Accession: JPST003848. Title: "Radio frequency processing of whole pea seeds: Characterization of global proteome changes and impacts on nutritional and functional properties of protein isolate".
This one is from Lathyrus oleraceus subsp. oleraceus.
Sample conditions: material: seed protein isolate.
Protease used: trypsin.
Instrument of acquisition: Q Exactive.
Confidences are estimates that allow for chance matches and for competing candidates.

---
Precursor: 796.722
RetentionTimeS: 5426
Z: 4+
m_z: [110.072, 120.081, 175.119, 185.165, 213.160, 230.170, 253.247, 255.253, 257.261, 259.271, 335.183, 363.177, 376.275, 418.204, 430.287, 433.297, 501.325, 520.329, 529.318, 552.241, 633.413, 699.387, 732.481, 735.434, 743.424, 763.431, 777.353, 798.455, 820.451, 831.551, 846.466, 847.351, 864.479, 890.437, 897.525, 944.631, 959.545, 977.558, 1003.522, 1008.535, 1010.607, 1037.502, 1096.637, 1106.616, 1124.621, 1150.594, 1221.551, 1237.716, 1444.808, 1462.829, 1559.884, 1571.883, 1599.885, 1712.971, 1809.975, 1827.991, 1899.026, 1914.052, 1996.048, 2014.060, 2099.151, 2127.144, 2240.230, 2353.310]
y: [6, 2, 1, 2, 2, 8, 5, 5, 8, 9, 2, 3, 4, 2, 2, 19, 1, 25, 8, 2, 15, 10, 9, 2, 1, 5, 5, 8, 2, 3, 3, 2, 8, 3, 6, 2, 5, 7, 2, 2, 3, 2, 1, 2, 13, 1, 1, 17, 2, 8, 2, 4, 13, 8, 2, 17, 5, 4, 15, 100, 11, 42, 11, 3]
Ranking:
* (+229.16)-AK(+100.02)PHTIFLPQHIDADLILVVLSGK(+229.16) - strong, 90%
Modifications: a TMT 6/10/11-plex tag on the N-terminus, succinylation on K2 and a TMT 6/10/11-plex tag on K24
Chemical formula: C143[13C]8H245N33[15N]2O39
Theoretical neutral mass: 3182.8473 Da
Explained intensity: 82%
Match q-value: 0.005
Explained peaks:
376.275  y1
433.297  y2
520.329  y3
633.413  y4
732.481  y5
831.551  y6
944.631  y7
529.318  b2
763.431  b4
864.479  b5
977.558  b6
1124.621  b7
1237.716  b8
1462.829  b10
1599.885  b11
1712.971  b12
1827.991  b13
1899.026  b14
2014.060  b15
2127.144  b16
2240.230  b17
2353.310  b18
846.466  b5-H2O
959.545  b6-H2O
1106.616  b7-H2O
1444.808  b10-H2O
1809.975  b13-H2O
1996.048  b15-H2O
501.325  a2
735.434  a4
1096.637  a7
1571.883  a11
2099.151  a16
185.165  int LV-CO
213.160  int LV
363.177  int PQH
110.072  immonium H
120.081  immonium F
230.170  tag ion